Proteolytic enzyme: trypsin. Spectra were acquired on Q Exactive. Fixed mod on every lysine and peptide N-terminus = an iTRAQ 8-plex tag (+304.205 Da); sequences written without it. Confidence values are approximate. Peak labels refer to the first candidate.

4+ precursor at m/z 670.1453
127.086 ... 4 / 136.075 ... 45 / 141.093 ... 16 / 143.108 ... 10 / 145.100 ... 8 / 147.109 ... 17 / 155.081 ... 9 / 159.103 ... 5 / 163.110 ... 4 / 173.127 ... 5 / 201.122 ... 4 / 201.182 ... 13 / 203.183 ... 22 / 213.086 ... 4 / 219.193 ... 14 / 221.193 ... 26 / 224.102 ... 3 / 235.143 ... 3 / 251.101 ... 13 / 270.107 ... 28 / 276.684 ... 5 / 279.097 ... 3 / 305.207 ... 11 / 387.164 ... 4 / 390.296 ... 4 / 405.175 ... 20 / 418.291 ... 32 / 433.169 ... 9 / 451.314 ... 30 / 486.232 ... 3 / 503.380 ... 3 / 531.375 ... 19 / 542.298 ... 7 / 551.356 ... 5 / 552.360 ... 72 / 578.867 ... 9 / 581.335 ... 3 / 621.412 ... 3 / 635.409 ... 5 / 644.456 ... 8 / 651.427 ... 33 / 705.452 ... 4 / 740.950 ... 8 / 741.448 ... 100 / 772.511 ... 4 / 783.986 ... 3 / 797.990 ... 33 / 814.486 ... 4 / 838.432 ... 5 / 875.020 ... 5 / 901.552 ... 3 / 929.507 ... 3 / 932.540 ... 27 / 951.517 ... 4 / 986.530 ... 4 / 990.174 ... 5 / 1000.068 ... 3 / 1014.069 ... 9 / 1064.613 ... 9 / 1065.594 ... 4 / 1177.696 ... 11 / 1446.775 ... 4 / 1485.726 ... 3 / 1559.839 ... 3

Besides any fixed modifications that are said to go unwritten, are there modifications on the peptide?
Yes, it has deamidation on N14.

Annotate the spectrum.
451.314 = y1 +K, 552.360 = y2 +T, 276.684 = y2++, 651.427 = y3 +V, 814.486 = y4 +Y, 929.507 = y5 +N[+0.9840], 986.530 = y6 +G, 542.298 = y7++ +P, 418.291 = b1 +L, 531.375 = b2 +L, 644.456 = b3 +L, 772.511 = b4 +Q, 901.552 = b5 +E, 578.867 = b7++ +VR, 635.409 = b8++ +L, 741.448 = b10++ +PD, 797.990 = b11++ +L, 875.020 = b13++ +PG, 932.540 = b14++ +N[+0.9840], 1014.069 = b15++ +Y, 1065.594 = y7-H2O, 390.296 = a1, 503.380 = a2, 127.086 = int PG-CO, 155.081 = int PG, 173.127 = int VT-CO, 201.122 = int VT, 213.086 = int PD, 251.101 = int N[+0.9840]Y-CO, 270.107 = int PGN[+0.9840], 279.097 = int N[+0.9840]Y, 433.169 = int PGN[+0.9840]Y, 136.075 = imm Y, 305.207 = tag ion

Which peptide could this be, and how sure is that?
1. LLLQEVRLPDLPGN[+0.9840]YVTK (prob. 99%)

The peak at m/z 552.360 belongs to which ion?
m/z 552.360 is due to y2, that is, the last 2 residues (TK), charge 1+.

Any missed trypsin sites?
1, C-terminal to R7.

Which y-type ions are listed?
y1, y2, y3, y4, y5, y6 and y7.

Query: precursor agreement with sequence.
The calculated m/z is 670.1492, so the error is -5.8 ppm.